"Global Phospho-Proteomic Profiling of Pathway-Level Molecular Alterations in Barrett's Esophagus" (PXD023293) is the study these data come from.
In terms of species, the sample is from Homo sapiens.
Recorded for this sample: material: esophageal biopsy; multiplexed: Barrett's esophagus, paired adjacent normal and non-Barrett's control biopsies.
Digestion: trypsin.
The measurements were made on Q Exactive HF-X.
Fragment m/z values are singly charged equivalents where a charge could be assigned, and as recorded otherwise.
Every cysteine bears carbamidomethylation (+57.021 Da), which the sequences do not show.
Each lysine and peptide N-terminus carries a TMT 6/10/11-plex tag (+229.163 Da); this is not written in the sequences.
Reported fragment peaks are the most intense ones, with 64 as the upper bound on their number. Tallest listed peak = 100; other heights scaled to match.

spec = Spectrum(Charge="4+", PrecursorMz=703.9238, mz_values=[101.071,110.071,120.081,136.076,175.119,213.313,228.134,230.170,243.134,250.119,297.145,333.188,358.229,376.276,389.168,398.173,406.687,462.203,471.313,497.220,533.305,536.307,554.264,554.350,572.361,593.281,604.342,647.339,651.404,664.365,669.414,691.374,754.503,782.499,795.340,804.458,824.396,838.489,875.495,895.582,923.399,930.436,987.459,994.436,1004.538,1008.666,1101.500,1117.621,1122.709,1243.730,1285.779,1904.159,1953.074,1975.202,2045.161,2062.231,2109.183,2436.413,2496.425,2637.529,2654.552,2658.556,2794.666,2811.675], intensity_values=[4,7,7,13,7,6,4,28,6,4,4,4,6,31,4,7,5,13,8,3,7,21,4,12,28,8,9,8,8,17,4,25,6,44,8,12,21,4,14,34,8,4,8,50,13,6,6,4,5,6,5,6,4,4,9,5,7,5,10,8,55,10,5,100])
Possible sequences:
1. EQIKTLNNKFASFIDK (probable)
Modifications: only the fixed ones; Elemental formula: C118[13C]16H218N26[15N]4O34; Precursor error: -0.3 ppm; Matched intensity: 15%; Bonds covered: 5 of 15; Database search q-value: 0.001; Measured neutral mass: 2811.666 Da
Peaks accounted for:
376.276 y1
838.489 y5
1285.779 b7
1904.159 b10
1975.202 b11
2062.231 b12
572.361 a3
101.071 imm(Q)
120.081 imm(F)
230.170 intact tag